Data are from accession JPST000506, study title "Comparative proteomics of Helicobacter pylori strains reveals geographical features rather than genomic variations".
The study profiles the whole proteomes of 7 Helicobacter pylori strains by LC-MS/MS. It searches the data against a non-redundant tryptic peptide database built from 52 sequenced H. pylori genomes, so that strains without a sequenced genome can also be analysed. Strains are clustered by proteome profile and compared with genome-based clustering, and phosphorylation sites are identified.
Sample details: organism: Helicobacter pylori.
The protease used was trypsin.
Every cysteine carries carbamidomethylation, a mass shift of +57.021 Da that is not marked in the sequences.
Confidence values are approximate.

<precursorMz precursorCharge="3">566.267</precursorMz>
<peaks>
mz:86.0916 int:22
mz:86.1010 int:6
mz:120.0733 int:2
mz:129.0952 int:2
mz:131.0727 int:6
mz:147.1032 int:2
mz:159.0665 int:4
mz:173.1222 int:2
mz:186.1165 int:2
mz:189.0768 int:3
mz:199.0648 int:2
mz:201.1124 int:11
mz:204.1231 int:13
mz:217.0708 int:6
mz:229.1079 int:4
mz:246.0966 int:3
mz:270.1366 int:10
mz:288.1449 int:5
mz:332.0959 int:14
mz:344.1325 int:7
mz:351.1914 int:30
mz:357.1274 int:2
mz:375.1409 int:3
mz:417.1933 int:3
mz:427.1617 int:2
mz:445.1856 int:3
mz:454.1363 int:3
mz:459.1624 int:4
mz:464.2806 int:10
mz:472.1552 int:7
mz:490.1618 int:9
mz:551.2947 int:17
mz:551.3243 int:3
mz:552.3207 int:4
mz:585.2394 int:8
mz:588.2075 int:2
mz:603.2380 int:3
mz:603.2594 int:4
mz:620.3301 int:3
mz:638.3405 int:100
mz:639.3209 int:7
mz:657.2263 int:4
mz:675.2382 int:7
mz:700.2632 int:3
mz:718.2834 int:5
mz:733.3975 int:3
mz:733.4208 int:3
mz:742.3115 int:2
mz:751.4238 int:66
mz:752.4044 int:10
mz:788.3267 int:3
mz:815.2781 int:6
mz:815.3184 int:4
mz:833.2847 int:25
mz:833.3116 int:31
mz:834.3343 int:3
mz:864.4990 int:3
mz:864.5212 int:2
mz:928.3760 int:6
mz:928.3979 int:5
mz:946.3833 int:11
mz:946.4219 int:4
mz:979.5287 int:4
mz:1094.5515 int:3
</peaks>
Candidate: GTSEDLDDILSSIFGK - fairly high, 85%; another sequence or form - very low, 15%
Mods: none
Bond coverage: 12 of 15
Measured neutral mass: 1695.779 Da
Order not shown by the fragments: G1-S3, G15-K16
Fragment assignments: y2 = 204.1231, y3 = 351.1914, y4 = 464.2806, y5 = 551.3243, y6 = 638.3405, y7 = 751.4238, y8 = 864.5212, y9 = 979.5287, y10 = 1094.5515, b3 = 246.0966, b4 = 375.1409, b5 = 490.1618, b6 = 603.2594, b7 = 718.2834, b8 = 833.3116, b9 = 946.3833, y6-18 = 620.3301, y7-18 = 733.4208, b4-18 = 357.1274, b5-18 = 472.1552, b6-18 = 585.2394, b7-18 = 700.2632, b8-18 = 815.3184, b9-18 = 928.3979, SEDL internal = 445.1856, DLDD internal = 459.1624